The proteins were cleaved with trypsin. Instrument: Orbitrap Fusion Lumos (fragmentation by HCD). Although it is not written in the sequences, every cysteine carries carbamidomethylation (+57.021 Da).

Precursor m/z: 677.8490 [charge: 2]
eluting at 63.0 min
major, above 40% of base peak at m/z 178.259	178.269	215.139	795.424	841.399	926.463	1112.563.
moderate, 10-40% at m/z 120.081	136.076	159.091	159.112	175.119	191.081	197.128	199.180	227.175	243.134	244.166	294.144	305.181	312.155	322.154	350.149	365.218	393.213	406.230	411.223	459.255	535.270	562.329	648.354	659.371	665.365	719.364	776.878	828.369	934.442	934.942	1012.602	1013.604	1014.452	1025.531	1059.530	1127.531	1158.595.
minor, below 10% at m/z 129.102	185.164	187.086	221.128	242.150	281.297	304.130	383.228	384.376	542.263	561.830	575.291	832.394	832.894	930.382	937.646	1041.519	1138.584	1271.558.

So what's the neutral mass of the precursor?
It comes to 1353.683 Da, via (m/z − 1.00728) × 2.

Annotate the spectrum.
[(305.181, "y3 +SAK"), (406.230, "y4 +T"), (535.270, "y5 +E"), (648.354, "y6 +I"), (795.424, "y7 +F"), (926.463, "y8 +M"), (1025.531, "y9 +V"), (1112.563, "y10 +S"), (243.134, "b2 +EL"), (129.102, "y1-H2O"), (312.155, "b3-H2O"), (411.223, "b4-H2O"), (542.263, "b5-H2O"), (215.139, "a2"), (120.081, "Imm-F")]

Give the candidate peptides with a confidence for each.
- ELSVMFIETSAK [99%]

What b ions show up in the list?
b2.

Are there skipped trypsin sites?
No.

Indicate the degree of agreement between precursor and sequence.
The deviation from the calculated m/z of 677.8498 is -1.1 ppm.